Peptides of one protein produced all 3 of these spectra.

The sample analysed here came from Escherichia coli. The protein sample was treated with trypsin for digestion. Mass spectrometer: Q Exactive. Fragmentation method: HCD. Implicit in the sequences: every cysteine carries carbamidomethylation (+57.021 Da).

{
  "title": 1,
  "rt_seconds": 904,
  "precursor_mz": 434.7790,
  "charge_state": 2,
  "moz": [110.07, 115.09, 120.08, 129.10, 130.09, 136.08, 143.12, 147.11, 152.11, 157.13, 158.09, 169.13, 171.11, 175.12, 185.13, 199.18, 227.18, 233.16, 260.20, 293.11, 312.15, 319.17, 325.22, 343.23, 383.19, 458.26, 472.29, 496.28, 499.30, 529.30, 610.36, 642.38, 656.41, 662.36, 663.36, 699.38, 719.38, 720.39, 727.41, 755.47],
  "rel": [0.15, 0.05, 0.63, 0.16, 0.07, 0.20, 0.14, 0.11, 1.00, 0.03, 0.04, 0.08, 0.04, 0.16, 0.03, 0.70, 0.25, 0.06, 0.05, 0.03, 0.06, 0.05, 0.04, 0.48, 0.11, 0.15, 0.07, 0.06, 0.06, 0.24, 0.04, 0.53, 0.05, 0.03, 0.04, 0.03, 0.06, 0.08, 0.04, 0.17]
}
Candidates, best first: {"ILLADK(cr)K": "very likely, 90%"}
Identified fragments: 129.10 -> y1-H2O, 130.09 -> y1-NH3, 147.11 -> y1, 157.13 -> internal LA-CO, 185.13 -> internal LA, 199.18 -> a2, 227.18 -> b2, 312.15 -> internal DK(cr), 325.22 -> y2-H2O, 343.23 -> y2, 383.19 -> internal ADK(cr), 458.26 -> y3, 496.28 -> internal LADK(cr), 529.30 -> y4, 642.38 -> y5, 755.47 -> y6

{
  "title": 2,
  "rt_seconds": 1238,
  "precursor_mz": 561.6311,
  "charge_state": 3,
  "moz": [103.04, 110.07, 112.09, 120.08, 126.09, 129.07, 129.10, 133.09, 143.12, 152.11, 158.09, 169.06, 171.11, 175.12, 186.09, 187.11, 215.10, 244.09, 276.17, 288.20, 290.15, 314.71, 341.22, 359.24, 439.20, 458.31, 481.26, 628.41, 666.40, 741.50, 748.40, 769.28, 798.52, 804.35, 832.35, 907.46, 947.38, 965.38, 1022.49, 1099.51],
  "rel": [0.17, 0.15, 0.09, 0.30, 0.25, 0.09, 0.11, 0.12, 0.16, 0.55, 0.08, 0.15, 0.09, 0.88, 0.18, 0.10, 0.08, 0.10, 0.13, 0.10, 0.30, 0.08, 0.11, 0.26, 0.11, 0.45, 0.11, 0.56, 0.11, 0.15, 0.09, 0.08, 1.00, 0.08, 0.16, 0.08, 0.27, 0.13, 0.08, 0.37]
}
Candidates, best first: {"GQNEDQNVGIK(ac)VALR": "very likely, 90%"}
Identified fragments: 112.09 -> imm(R-NH3), 126.09 -> imm(K(ac)-NH3), 143.12 -> imm(K(ac)), 158.09 -> a2, 169.06 -> b2-NH3, 171.11 -> internal GI, 175.12 -> y1, 186.09 -> b2, 244.09 -> internal NE, 288.20 -> y2, 314.71 -> y5++, 341.22 -> internal GIK(ac), 359.24 -> y3, 458.31 -> y4, 628.41 -> y5, 741.50 -> y6, 769.28 -> b7-NH3, 798.52 -> y7

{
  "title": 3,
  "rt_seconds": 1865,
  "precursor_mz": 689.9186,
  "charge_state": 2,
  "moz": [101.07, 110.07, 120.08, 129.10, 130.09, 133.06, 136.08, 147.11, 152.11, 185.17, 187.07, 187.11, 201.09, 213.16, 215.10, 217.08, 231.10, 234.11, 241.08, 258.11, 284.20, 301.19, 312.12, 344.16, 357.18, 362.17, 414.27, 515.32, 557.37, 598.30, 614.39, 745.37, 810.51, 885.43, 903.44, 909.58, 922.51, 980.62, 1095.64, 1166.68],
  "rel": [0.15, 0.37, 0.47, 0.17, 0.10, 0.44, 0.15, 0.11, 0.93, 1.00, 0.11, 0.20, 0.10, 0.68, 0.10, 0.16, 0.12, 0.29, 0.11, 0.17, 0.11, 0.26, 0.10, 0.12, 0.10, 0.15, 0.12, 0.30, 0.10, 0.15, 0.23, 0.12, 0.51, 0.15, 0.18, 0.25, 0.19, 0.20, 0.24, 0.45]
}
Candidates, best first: {"VLADAVK(cr)VTLGPK": "very likely, 90%"}
Identified fragments: 129.10 -> y1-H2O, 130.09 -> y1-NH3, 147.11 -> y1, 185.17 -> a2, 187.07 -> internal AD, 213.16 -> b2, 258.11 -> internal ADA, 284.20 -> b3, 301.19 -> y3, 357.18 -> internal ADAV, 414.27 -> y4, 515.32 -> y5, 614.39 -> y6, 810.51 -> y7, 909.58 -> y8, 980.62 -> y9, 1095.64 -> y10, 1166.68 -> y11

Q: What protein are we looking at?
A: Chaperonin GroEL (groEL, P0A6F7).

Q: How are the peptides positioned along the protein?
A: VLADAVKVTLGPK (22-34), ILLADKK (220-226), GQNEDQNVGIKVALR (431-445).

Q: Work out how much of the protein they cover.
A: Of the 548 residues in the protein, the peptides cover 35, or 6%.